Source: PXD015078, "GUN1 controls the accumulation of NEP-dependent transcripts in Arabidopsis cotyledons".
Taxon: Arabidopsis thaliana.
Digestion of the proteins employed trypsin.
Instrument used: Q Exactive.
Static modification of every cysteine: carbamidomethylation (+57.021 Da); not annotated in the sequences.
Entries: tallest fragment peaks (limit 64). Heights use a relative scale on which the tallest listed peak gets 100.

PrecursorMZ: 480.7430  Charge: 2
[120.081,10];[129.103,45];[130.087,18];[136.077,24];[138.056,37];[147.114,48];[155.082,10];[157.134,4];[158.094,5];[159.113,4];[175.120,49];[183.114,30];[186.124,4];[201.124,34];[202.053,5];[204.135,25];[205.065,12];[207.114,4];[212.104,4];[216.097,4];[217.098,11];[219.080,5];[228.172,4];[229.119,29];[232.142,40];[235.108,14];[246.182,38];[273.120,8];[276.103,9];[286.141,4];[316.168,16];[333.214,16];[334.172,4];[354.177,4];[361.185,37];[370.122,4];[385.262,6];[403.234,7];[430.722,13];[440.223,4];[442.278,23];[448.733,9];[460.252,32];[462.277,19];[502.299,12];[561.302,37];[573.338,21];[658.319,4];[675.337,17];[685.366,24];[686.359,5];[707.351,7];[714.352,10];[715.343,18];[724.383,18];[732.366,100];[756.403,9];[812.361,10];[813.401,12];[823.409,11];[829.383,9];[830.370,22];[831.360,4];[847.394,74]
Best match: LN(+0.98)GNTVEGR
Match confidence: 0.99
Calculated mass: 959.4672 Da | Bond coverage: 8 of 8 | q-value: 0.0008 | Residues the ladder does not order: none
Annotated peaks:
175.120	y1
232.142	y2
361.185	y3
460.252	y4
561.302	y5
732.366	y7
847.394	y8
229.119	b2
286.141	b3
158.094	y1-NH3
658.319	y6-NH3
714.352	y7-H2O
715.343	y7-NH3
829.383	y8-H2O
830.370	y8-NH3
201.124	a2
216.097	internal-NT
273.120	internal-GNT